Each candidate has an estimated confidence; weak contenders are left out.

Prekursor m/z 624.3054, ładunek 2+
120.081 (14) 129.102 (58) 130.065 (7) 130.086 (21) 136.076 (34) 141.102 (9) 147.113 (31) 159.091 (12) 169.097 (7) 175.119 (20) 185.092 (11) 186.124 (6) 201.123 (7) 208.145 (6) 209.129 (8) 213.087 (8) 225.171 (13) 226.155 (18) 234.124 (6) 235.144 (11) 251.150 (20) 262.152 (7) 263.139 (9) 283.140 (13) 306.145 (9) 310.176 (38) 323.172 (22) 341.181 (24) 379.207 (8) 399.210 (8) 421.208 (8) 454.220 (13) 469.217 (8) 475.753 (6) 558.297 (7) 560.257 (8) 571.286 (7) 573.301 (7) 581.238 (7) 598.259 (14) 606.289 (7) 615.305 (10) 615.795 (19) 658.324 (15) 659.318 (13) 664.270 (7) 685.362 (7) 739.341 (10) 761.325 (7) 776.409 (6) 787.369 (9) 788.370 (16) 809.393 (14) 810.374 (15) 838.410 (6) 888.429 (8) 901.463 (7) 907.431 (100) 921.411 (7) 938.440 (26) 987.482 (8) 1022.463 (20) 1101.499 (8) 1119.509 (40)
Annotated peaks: 147.11: y1 +K, 310.18: y2 +Y, 739.34: y5 +NWE, 810.37: y6 +A, 907.43: y7 +P, 454.22: y7 2+, 1022.46: y8 +D, 1119.51: y9 +P, 560.26: y9 2+, 226.16: b2 +KP, 341.18: b3 +D, 809.39: b7, 938.44: b8 +E, 1101.50: b9 +Y, 129.10: y1-H2O, 130.09: y1-NH3, 208.15: b2-H2O, 209.13: b2-NH3, 323.17: b3-H2O, 421.21: b4-NH3, 606.29: b6-NH3, 921.41: b8-NH3, 615.31: parent-H2O 2+, 615.80: parent-NH3 2+, 141.10: internal PA-CO, 169.10: internal PA, 185.09: internal PD-CO, 213.09: internal PD, 283.14: internal PAN, 469.22: internal PANW, 598.26: internal PANWE, 761.33: internal PANWEY, 136.08: immonium Y, 159.09: immonium W
Candidate peptides: {"KPDPANWEYK": "99%"}
Formula: C58H82N14O17 | Protein: Nuclear exosome regulator NRDE2 (NRDE2, Q9H7Z3) | Protein positions: 168-177 | Protein's organism: Homo sapiens | Order taken from the database: N6-W7

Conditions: The sample material stems from Homo sapiens. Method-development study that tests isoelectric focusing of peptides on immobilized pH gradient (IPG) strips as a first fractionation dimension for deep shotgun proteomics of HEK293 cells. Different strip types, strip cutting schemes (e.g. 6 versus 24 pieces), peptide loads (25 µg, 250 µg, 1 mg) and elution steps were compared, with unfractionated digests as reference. The sample: run type: fraction series; strain: HEK293; material: cells; dose: 250 µg peptide; fraction: 05. The sample was digested using trypsin. Spectra were acquired by HCD fragmentation.